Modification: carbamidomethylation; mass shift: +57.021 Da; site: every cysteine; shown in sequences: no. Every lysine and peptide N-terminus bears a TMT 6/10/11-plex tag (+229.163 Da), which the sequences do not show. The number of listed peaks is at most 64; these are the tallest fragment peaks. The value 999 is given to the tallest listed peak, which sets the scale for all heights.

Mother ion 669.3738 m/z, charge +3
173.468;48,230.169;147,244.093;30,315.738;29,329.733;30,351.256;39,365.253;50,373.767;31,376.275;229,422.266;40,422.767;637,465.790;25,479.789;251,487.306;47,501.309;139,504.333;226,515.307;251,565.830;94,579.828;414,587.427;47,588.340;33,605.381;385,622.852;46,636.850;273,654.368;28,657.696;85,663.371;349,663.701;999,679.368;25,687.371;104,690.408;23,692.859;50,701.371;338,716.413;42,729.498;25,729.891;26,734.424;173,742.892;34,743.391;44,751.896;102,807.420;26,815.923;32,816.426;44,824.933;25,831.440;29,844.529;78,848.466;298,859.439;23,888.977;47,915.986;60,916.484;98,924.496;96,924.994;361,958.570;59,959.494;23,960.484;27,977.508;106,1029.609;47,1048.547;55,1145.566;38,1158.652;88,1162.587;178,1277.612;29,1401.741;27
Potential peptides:
1. KAADNAENETQK, 99%
Modifications: only the fixed ones; Elemental formula: C76[13C]12H147N20[15N]3O29; Monoisotopic mass: 2005.1049 Da; Precursor error: -2.6 ppm; Explained intensity: 80%; Cleavages seen: 11 of 11; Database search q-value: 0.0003; Observed mass: 2005.100 Da
Peak labels:
663.701	precursor-NH3+++
422.767	b4++
579.828	b7++
605.381	y3
663.371	precursor-H2O+++
701.371	b9++
848.466	y5
636.850	b8++
515.307	b6++
479.789	b5++
376.275	y1
504.333	y2
1162.587	y8
734.424	y4
230.169	whole tag
977.508	y6
751.896	b10++
1158.652	b7
844.529	b4
958.570	b5
1048.547	y7
692.859	b9-NH3++
365.253	b3++
487.306	y2-NH3
1029.609	b6
587.427	b1
743.391	b10-H2O++ isotope
816.426	b11++ isotope
716.413	y4-H2O
1145.566	y8-NH3
742.892	b10-H2O++
815.923	b11++
329.733	b2++
244.093	internal-EN
831.440	y5-NH3
1277.612	y9
960.484	y6-NH3
1401.741	b9
729.498	b3
959.494	y6-H2O

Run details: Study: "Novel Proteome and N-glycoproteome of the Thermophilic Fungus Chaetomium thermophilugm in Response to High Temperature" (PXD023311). The analysed material came from Thermochaetoides thermophila. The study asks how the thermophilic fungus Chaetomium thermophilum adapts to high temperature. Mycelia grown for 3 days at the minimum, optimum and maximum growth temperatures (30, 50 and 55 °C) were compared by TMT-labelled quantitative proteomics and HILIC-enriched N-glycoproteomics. Experimental condition: strain: CGMCC 3.17990; material: mycelium; medium: CCM medium; time: 3 days growth; temperature: 30, 50 and 55 °C mixed in one TMT set; fraction: 8. Proteolysis was carried out with trypsin. The instrument was Q Exactive Plus, and the fragmentation method was HCD.